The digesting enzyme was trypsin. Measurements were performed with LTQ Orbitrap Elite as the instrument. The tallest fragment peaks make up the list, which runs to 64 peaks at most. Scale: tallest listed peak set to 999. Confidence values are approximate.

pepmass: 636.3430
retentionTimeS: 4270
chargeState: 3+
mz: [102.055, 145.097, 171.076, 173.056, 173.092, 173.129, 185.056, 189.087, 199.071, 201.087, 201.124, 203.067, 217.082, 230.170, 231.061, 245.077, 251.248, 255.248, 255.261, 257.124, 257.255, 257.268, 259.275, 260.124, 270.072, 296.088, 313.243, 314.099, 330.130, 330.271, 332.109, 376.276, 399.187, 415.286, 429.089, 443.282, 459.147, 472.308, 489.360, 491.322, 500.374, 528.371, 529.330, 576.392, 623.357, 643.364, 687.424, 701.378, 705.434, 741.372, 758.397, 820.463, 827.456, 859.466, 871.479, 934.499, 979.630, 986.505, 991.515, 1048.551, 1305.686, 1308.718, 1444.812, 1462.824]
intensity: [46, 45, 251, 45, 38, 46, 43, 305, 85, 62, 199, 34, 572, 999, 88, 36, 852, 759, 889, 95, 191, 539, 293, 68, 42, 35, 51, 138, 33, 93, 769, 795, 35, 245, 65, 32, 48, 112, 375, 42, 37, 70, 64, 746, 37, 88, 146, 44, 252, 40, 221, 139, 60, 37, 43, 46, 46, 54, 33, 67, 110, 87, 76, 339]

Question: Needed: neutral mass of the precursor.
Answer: 1906.007 Da [(m/z − 1.00728) × 3].

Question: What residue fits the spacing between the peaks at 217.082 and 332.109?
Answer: Delta = 115.027; match: aspartate (D) (residue mass 115.027).

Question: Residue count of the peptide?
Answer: The peptide has 14 residues.

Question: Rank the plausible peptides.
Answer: TDDLGK(+229.16)GGNDESLK(+229.16), probability 0.99

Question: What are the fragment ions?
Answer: 102.055 (imm E), 189.087 (a2), 199.071 (b2-H2O), 217.082 (b2), 230.170 (whole tag), 314.099 (b3-H2O), 332.109 (b3), 376.276 (y1), 472.308 (internal-GK(+229.16)G), 489.360 (y2), 528.371 (internal-LGK(+229.16)), 529.330 (internal-GK(+229.16)GG), 576.392 (y3), 687.424 (y4-H2O), 705.434 (y4), 820.463 (y5), 859.466 (b6), 934.499 (y6), 1048.551 (y8), 1444.812 (y10-H2O), 1462.824 (y10)

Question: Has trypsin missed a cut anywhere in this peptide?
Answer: The peptide has 1, after K6.

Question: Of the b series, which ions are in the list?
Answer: b2, b3 and b6.

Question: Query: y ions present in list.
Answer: y1, y2, y3, y4, y5, y6, y8 and y10.